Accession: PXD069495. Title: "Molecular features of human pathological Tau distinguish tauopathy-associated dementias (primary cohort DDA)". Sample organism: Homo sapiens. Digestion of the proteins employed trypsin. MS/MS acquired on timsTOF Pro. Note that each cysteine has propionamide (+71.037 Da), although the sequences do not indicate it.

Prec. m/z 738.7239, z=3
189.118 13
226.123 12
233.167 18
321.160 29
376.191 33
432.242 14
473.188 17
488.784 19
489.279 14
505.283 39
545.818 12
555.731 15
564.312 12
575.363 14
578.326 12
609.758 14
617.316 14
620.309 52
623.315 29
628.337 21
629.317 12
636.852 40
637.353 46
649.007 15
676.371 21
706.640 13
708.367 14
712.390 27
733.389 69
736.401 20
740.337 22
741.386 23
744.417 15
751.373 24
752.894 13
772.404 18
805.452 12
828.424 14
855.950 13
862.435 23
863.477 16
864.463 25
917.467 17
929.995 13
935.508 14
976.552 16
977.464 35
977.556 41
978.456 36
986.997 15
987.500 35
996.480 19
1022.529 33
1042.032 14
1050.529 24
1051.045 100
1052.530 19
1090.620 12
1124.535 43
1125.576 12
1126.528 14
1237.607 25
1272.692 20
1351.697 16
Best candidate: LGAN(deam)SGLHIIIFDEIDAICK
ID confidence: likely
Marked peaks:
189.118 13 ?
226.123 12 ?
233.167 18 ?
321.160 29 y2
376.191 33 b8 2+
432.242 14 ?
473.188 17 internal DEID
488.784 19 ?
489.279 14 b10 2+
505.283 39 y4
545.818 12 b11 2+
555.731 15 ?
564.312 12 ?
575.363 14 ?
578.326 12 ?
609.758 14 ?
617.316 14 ?
620.309 52 y5
623.315 29 ?
628.337 21 ?
629.317 12 ?
636.852 40 ?
637.353 46 ?
649.007 15 ?
676.371 21 ?
706.640 13 ?
708.367 14 ?
712.390 27 ?
733.389 69 y6
736.401 20 ?
740.337 22 ?
741.386 23 b14 2+
744.417 15 ?
751.373 24 b8
752.894 13 ?
772.404 18 ?
805.452 12 ?
828.424 14 ?
855.950 13 ?
862.435 23 y7
863.477 16 ?
864.463 25 b9
917.467 17 ?
929.995 13 ?
935.508 14 ?
976.552 16 ?
977.464 35 y8
977.556 41 b10
978.456 36 ?
986.997 15 y17 2+
987.500 35 ?
996.480 19 ?
1022.529 33 y18 2+
1042.032 14 y19-H2O 2+
1050.529 24 ?
1051.045 100 y19 2+
1052.530 19 ?
1090.620 12 b11
1124.535 43 y9
1125.576 12 ?
1126.528 14 ?
1237.607 25 y10
1272.692 20 ?
1351.697 16 ?